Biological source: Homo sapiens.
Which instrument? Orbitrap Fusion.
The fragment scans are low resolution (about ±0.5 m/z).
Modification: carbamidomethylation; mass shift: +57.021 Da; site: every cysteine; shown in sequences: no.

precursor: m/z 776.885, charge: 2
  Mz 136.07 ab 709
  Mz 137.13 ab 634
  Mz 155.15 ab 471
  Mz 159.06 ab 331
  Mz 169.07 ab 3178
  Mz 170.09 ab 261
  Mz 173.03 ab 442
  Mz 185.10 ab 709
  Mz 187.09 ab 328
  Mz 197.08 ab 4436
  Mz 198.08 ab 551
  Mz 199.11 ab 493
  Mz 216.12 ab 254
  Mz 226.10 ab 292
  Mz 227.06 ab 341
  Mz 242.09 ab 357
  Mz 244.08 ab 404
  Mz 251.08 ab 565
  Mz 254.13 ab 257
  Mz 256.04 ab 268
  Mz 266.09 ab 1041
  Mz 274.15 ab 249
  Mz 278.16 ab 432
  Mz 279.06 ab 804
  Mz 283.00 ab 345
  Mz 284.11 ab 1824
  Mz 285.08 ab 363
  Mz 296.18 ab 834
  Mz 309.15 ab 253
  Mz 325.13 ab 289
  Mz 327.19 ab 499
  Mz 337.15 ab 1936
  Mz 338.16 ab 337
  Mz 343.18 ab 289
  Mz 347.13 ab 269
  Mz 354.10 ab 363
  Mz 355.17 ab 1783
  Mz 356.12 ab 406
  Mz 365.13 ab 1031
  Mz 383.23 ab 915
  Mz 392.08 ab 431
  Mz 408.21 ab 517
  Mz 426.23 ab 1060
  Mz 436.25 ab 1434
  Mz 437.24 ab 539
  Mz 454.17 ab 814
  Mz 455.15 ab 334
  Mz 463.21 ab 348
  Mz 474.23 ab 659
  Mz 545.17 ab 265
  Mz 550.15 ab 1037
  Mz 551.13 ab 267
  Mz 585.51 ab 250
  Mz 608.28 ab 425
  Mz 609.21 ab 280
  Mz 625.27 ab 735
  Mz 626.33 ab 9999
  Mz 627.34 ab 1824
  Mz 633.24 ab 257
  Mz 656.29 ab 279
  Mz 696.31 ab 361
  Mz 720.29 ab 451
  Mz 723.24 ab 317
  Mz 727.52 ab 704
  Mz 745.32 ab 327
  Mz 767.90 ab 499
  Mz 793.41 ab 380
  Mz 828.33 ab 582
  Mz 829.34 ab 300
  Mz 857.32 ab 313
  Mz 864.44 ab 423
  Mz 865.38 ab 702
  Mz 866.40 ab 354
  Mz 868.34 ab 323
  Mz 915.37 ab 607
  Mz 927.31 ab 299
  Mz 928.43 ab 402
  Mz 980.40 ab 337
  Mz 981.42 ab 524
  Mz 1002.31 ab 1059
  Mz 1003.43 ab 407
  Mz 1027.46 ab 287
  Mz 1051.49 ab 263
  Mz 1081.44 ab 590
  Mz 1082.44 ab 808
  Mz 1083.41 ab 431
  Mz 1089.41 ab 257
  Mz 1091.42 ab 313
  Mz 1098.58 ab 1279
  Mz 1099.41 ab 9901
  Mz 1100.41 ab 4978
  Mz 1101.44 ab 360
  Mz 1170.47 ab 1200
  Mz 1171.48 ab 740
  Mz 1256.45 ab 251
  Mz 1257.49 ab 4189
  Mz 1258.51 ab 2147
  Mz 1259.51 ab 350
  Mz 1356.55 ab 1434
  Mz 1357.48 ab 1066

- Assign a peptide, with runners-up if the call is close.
  VPVSAPSSSDPWTGR[Label:13C(6)15N(4)] - high

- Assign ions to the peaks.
  185.10 is y1, 242.09 is y2, 343.18 is y3, 626.33 is y5, 828.33 is y7, 915.37 is y8, 1002.31 is y9, 1099.41 is y10, 550.15 is y10^2, 1170.47 is y11, 1257.49 is y12, 1356.55 is y13, 197.08 is b2, 296.18 is b3, 383.23 is b4, 454.17 is b5, 927.31 is b10, 325.13 is y3-H2O, 608.28 is y5-H2O, 723.24 is y6-H2O, 1081.44 is y10-H2O, 1082.44 is y10-NH3, 278.16 is b3-H2O, 279.06 is b3-NH3, 365.13 is b4-H2O, 436.25 is b5-H2O, 169.07 is a2, 355.17 is a4, 426.23 is a5, 159.06 is W immonium, 437.24 is b5-H2O iso1, 455.15 is b5 iso1, 627.34 is y5 iso1, 829.34 is y7 iso1, 1003.43 is y9 iso1, 1083.41 is y10-NH3 iso1, 1100.41 is y10 iso1, 1171.48 is y11 iso1, 1258.51 is y12 iso1, 1357.48 is y13 iso1

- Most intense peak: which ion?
  m/z 626.33, ion y5, the last 5 residues (PWTGR), charge 1+.

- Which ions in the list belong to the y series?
  y1, y2, y3, y5, y7, y8, y9, y10, y11, y12 and y13.